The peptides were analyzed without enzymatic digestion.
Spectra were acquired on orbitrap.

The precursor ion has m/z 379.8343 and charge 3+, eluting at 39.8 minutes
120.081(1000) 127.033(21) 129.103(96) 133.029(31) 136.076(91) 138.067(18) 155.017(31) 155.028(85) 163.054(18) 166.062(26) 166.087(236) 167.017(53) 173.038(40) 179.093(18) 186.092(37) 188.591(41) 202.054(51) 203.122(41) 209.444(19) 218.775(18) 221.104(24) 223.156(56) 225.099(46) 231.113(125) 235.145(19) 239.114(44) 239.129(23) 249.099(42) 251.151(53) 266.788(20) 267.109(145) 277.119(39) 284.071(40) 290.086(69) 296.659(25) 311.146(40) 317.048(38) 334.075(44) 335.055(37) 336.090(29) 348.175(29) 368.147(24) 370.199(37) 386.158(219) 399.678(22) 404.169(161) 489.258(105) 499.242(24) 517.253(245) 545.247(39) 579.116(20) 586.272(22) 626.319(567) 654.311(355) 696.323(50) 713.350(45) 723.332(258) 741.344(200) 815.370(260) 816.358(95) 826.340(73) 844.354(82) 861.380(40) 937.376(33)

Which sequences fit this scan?
HEHIHSCQF
Posterior probability: 99%

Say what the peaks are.
166.087: y1
267.109: b2
404.169: b3
517.253: b4
654.311: b5
741.344: b6
844.354: b7
277.119: y2-NH3
249.099: b2-H2O
386.158: b3-H2O
499.242: b4-H2O
723.332: b6-H2O
826.340: b7-H2O
239.114: a2
489.258: a4
626.319: a5
713.350: a6
816.358: a7
223.156: internal-HI-CO
225.099: internal-HS
251.151: internal-HI
120.081: imm F

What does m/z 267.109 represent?
That's b2 at m/z 267.109, in other words the first 2 residues (HE), charge 1+.

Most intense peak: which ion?
m/z 120.081: imm F, the immonium ion of phenylalanine.

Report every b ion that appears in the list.
b2, b3, b4, b5, b6 and b7.

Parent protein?
Phosphatidylinositol-3,5-bisphosphate 3-phosphatase MTMR6 (MTMR6, Q9Y217), residues 426 to 434.